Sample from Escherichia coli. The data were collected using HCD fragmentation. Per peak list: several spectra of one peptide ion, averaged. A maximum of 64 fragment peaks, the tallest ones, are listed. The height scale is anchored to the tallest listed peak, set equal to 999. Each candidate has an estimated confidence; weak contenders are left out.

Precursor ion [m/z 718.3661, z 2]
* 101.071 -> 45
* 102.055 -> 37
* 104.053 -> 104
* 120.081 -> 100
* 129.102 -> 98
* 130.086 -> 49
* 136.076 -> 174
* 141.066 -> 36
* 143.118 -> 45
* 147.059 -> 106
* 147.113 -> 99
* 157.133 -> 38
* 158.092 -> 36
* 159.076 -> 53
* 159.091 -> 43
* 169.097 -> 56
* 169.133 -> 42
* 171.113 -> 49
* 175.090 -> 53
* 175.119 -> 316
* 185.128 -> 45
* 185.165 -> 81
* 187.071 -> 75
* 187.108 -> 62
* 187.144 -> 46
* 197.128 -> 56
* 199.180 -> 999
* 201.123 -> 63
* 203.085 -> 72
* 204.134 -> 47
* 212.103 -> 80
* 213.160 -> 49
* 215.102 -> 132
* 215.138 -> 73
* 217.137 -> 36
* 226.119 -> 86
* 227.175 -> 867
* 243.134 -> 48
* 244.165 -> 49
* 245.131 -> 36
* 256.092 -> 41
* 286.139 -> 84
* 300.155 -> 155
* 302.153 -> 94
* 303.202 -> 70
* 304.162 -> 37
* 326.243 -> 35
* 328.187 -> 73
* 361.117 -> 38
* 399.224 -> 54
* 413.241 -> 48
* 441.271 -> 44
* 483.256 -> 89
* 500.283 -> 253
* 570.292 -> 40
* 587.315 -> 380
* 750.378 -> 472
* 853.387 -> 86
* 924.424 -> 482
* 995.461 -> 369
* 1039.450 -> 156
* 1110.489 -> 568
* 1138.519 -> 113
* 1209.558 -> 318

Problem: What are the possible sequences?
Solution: LLVDAC(+71.04)YSPVER (prob. 0.99)

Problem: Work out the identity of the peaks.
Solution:
* 102.055 = imm E
* 136.076 = imm Y
* 158.092 = y1-17
* 159.076 = int. DA-28
* 169.133 = int. PV-28
* 175.119 = y1
* 185.165 = int. LV-28
* 187.071 = int. DA
* 187.108 = int. VD-28
* 197.128 = int. PV
* 199.180 = a2
* 213.160 = int. LV
* 215.102 = int. VD
* 227.175 = b2
* 286.139 = int. VDA
* 304.162 = y2
* 326.243 = b3
* 328.187 = int. LVD
* 361.117 = int. DAC(+71.04)
* 399.224 = int. LVDA
* 441.271 = b4
* 483.256 = y4-17
* 500.283 = y4
* 570.292 = y5-17
* 587.315 = y5
* 750.378 = y6
* 924.424 = y7
* 995.461 = y8
* 1110.489 = y9
* 1209.558 = y10